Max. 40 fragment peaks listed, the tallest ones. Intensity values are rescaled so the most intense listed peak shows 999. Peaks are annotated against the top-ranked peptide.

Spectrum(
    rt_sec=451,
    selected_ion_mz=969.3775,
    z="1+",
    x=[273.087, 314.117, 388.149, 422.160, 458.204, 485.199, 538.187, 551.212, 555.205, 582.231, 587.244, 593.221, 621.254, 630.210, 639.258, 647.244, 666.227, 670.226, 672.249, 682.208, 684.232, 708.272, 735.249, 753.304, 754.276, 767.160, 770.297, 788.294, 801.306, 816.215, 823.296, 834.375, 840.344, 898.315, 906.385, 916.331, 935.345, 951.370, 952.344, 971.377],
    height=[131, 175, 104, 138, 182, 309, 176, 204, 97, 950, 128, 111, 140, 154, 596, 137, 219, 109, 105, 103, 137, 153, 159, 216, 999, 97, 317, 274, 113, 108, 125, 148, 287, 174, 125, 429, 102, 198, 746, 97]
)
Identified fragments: y5+ at 582.23, parent-NH3+ at 952.34, y6+ at 639.26, b8-H2O+ at 770.30, b5+ at 485.20, y8+ at 840.34, b8+ at 788.29, y7+ at 753.30, parent-H2O+ at 951.37, y6-H2O+ at 621.25, b7-NH3+ at 684.23, y8-NH3+ at 823.30, b4+ at 388.15
Best hit: ESNGPTDSY
Match probability: 99%
Close rivals: none close
Mods: none; Matched intensity: 47%; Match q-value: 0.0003; Measured neutral mass: 968.370 Da

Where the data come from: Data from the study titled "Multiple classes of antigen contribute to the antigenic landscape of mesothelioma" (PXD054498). The sample was sourced from Homo sapiens. Sample conditions: material: pleural effusion cells; clinical group: epithelioid malignant pleural mesothelioma; extract: HLA class I peptides (W6/32 immunoprecipitation). The samples were not digested with a protease. Data were collected on Bruker Daltonics timsTOF series.